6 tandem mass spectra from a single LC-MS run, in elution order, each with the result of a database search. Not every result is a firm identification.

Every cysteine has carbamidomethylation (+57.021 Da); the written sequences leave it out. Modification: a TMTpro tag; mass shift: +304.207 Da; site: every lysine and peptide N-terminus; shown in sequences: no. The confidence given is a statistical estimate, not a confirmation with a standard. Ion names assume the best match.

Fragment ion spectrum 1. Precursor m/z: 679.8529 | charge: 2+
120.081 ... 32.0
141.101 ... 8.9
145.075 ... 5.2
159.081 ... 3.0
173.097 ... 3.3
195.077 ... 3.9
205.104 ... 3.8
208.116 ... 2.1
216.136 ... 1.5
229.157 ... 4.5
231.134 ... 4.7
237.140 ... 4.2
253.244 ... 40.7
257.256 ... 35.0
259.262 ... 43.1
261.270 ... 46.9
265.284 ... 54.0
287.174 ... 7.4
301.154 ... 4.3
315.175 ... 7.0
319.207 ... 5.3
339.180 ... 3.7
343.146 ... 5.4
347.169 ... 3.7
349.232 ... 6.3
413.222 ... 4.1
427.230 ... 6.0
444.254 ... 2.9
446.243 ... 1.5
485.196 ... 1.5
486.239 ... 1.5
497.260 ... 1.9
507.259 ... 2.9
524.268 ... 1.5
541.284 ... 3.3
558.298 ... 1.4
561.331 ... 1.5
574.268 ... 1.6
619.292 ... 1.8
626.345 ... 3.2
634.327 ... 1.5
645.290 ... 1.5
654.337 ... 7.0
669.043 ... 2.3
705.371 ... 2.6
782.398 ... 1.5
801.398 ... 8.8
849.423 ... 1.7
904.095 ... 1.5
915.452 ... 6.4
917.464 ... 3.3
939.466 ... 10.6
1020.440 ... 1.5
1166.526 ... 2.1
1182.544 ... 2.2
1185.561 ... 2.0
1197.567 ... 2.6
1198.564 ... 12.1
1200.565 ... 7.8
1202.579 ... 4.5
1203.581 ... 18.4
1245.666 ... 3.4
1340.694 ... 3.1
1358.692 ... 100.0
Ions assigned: 444.254 is y4, 558.298 is y5 +N, 705.371 is y6 +F, 939.466 is y8 +SF, 654.337 is b3 +DSF, 801.398 is b4 +F, 915.452 is b5 +N, 427.230 is y4-NH3, 626.345 is a3, 1358.692 is p, 120.081 is Imm-F
Candidates:
* DSFFNPATR [90%]

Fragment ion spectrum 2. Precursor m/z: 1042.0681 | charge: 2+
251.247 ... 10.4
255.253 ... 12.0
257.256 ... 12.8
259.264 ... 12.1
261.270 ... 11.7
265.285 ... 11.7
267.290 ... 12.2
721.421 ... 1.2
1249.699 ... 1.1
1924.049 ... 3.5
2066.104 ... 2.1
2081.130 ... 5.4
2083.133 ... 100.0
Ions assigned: 2083.133 is p
Candidates:
* SLESNPEQLQAMK [60%]

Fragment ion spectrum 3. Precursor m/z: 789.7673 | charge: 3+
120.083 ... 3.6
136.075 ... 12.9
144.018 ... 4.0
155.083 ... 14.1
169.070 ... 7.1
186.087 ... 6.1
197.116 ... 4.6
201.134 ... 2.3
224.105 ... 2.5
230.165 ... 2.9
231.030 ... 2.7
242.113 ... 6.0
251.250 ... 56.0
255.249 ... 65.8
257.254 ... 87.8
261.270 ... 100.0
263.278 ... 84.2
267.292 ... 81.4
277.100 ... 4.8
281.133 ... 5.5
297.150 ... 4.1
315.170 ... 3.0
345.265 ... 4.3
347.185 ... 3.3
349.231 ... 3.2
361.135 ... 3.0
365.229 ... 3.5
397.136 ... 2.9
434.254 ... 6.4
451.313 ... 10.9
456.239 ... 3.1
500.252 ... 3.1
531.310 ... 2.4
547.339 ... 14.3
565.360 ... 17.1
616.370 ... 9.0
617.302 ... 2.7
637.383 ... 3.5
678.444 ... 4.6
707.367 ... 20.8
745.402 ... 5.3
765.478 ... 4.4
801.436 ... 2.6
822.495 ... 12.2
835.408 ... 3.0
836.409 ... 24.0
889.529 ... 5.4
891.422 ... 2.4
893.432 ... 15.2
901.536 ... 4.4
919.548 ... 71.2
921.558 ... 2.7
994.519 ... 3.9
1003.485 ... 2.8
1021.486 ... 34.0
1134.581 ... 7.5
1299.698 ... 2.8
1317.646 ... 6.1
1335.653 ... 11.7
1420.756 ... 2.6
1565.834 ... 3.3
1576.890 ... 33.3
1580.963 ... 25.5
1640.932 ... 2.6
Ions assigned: 451.313 is y1 +K, 565.360 is y2 +N, 678.444 is y3 +I, 765.478 is y4 +S, 822.495 is y5 +G, 919.548 is y6 +P, 434.254 is b1 +E, 547.339 is b2 +I, 707.367 is b3 +C, 836.409 is b4 +E, 893.432 is b5 +G, 1021.486 is b6 +Q, 1134.581 is b7 +I, 1335.653 is b9 +NS, 901.536 is y6-H2O, 1003.485 is b6-H2O, 1317.646 is b9-H2O, 242.113 is int(PGS)
Candidates:
* EICEGQINSLPGSINK [99%]

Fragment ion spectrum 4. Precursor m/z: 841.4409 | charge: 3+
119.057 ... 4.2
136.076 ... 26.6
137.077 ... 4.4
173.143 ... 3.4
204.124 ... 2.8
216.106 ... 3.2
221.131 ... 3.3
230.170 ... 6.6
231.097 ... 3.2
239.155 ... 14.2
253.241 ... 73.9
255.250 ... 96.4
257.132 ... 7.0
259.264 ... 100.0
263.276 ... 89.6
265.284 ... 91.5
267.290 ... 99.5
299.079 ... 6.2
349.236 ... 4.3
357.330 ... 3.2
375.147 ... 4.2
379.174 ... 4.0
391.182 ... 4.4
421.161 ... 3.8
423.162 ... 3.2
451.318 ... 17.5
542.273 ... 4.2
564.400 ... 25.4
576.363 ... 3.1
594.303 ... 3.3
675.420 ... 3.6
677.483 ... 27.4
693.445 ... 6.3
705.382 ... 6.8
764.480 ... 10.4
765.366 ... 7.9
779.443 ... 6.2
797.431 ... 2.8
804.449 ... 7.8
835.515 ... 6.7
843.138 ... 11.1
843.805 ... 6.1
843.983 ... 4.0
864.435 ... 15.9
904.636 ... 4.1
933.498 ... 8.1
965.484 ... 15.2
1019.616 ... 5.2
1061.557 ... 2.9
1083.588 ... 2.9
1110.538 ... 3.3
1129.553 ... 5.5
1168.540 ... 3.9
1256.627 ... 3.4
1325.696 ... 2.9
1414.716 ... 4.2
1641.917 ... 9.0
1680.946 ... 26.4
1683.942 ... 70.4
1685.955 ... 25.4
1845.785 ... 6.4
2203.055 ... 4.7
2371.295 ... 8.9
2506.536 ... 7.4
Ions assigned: 451.318 is y1 +K, 564.400 is y2 +L, 677.483 is y3 +L, 594.303 is b3 +DSS, 765.366 is b5 +NG, 864.435 is b6 +V, 965.484 is b7 +T, 1110.538 is b8-H2O, 1168.540 is b9-NH3, 136.076 is Imm-Y
Candidates:
* DSSNGVTYGADCSNILLK [90%]
Probable second peptide in the scan: NATNVEQSFM[Oxidation]TM[Oxidation]AAEIK (3+, m/z 842.43): 693.445 is y3, 705.382 is b4, 764.480 is y4, 804.449 is b5, 835.515 is y5, 933.498 is b6, 1061.557 is b7

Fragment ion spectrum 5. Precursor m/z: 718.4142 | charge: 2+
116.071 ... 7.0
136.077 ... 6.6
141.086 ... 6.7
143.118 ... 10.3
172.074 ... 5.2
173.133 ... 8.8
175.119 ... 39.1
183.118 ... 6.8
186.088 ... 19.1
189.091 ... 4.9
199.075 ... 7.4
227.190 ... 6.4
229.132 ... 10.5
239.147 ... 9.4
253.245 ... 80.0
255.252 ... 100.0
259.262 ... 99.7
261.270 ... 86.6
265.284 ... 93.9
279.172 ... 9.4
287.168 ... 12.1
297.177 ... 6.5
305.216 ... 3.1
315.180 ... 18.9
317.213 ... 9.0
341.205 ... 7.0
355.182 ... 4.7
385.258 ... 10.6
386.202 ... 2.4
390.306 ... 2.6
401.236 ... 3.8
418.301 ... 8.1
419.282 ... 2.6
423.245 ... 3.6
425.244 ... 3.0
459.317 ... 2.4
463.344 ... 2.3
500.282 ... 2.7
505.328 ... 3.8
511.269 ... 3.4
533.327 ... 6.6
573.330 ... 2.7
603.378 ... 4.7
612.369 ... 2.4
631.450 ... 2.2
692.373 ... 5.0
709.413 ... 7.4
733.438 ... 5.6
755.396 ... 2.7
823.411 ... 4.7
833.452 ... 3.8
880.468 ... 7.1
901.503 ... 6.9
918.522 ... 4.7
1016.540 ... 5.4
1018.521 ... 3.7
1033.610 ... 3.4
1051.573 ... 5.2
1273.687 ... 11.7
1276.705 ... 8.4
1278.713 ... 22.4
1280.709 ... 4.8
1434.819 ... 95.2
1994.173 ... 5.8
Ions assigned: 175.119 is y1 +R, 385.258 is y3 +LP, 500.282 is y4 +D, 833.452 is y7 +VSF, 418.301 is b1 +L, 603.378 is b3 +GQ, 1051.573 is b7, 390.306 is a1, 709.413 is p-H2O 2+, 305.216 is intact tag
Candidates:
* LGQVSFDLPR [90%]

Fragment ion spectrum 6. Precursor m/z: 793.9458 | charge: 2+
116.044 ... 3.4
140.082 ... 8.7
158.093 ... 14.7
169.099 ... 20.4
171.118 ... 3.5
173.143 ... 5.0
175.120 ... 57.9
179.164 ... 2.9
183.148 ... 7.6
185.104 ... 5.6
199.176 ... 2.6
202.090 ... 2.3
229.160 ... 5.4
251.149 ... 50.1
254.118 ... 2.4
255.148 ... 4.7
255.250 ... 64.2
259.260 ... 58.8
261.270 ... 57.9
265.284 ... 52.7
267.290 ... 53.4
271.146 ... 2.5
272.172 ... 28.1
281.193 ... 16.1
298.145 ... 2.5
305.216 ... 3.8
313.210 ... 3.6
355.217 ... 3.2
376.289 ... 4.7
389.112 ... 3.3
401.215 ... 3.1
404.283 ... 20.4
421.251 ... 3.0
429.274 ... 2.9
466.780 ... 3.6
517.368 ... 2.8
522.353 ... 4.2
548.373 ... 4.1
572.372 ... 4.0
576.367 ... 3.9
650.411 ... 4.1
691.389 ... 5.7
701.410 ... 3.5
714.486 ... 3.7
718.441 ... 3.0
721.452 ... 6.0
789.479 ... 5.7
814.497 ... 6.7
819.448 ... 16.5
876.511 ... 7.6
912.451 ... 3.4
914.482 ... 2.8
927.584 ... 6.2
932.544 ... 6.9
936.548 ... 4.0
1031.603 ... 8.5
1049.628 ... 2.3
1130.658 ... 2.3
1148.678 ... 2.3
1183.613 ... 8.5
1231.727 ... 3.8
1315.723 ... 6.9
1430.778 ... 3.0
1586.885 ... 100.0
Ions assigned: 175.120 is y1 +R, 272.172 is y2 +P, 1183.613 is y10, 404.283 is b1 +V, 572.372 is b3 +PA, 701.410 is b4 +E, 814.497 is b5 +L, 927.584 is b6 +I, 1315.723 is b9 +CLD, 158.093 is y1-NH3, 255.148 is y2-NH3, 376.289 is a1, 1586.885 is p, 305.216 is intact tag
Candidates:
* VPAELICLDPR [99%]
Probable second peptide in the scan: TGIDQLVVTPISQAQAK (3+, m/z 793.14): 522.353 is y2, 576.367 is b3, 650.411 is y3, 691.389 is b4, 721.452 is y4, 819.448 is b5, 936.548 is y6, 1031.603 is b7, 1049.628 is y7, 1231.727 is b9

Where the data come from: The material is from Cricetulus griseus. Cell pellets lysed in RIPA, reduced/alkylated, on-bead trypsin digestion (KingFisher), TMTpro 16plex labeling, mixed, high-pH reversed-phase fractionation; nanoLC on Aurora C18 column with timsTOF Pro in DDA-PASEF positive mode. The sample: run type: fraction series; strain: CHO-K1 GS; material: cells; extract: tryptic peptides, high pH reversed-phase fraction; fraction: fraction 3. Protease used: trypsin. Instrument = timsTOF Pro.